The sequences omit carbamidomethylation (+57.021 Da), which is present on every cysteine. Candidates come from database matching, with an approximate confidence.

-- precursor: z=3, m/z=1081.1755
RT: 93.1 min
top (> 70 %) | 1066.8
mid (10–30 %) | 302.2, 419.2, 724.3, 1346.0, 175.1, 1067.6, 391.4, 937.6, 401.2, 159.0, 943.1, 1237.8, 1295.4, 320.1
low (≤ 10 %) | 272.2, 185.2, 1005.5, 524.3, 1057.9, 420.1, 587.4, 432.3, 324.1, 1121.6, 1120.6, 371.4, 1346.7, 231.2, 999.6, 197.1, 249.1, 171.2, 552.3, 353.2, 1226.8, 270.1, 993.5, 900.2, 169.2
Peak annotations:
  175.1 y1 +R
  900.2 y15²⁺
  1066.8 y18²⁺ +PHV
  1237.8 y21²⁺ +LND
  1295.4 y22²⁺ +D
  943.1 y24³⁺ +HT
  1005.5 y25³⁺ +W
  552.3 b4
  272.2 y2-H2O
  587.4 y5-H2O
  1120.6 y10-NH3
  524.3 a4
  1346.0 y23²⁺ or b23-H2O²⁺
  159.0 imm(W)
Candidate: IDWHTDLNDPHVRDYINGEQFAALMDR
ID confidence: 60%

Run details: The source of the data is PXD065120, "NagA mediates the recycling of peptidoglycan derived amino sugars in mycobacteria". The biological source of the sample is Mycolicibacterium smegmatis. Experimental condition: material: whole cells; medium: Middlebrook 7H9; time: mid-exponential phase (OD600 0.8); genotype: wild type. The digestion used trypsin. Data were collected on Orbitrap Fusion. MS2 resolution: low (0.5 m/z tolerance).